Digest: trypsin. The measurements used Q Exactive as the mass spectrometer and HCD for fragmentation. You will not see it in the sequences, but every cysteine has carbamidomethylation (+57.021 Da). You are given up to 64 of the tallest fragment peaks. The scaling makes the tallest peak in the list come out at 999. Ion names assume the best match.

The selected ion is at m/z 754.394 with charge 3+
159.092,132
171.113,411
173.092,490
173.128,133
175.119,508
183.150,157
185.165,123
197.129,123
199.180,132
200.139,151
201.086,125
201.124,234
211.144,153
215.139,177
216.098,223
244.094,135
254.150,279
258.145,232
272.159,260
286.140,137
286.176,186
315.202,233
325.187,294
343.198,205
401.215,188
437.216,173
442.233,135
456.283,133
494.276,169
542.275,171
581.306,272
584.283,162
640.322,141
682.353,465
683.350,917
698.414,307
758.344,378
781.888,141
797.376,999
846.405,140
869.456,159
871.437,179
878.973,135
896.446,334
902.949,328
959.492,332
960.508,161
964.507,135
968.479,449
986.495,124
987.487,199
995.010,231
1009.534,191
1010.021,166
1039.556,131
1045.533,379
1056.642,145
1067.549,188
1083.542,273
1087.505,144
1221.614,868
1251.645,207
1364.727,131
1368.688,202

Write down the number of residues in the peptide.
Length: 20 residues.

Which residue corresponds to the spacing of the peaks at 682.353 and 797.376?
Between the peaks lies a gap of 115.023, matching aspartate (D), for which the residue mass is 115.027.

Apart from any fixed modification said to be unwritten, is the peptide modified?
Modifications to report: none.

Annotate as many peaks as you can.
| m/z | ion |
|---|---|
| 175.119 | y(1) |
| 494.276 | y(4) |
| 581.306 | y(5) |
| 682.353 | y(6) |
| 797.376 | y(7) |
| 896.446 | y(8) |
| 1009.534 | y(9) |
| 1221.614 | y(11) |
| 1368.688 | y(12) |
| 201.124 | b(2) |
| 272.159 | b(3) |
| 683.350 | b(12)(2+) |
| 986.495 | y(17)-H2O(2+) |
| 254.150 | b(3)-H2O |
| 173.128 | a(2) |
| 286.176 | internal-TAL |

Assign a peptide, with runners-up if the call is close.
1) VTALLEEHFPDLVDTSFTAR (0.90)

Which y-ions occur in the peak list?
y1, y4, y5, y6, y7, y8, y9, y11 and y12.

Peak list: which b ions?
b2, b3 and b12.

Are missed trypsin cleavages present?
No site was missed.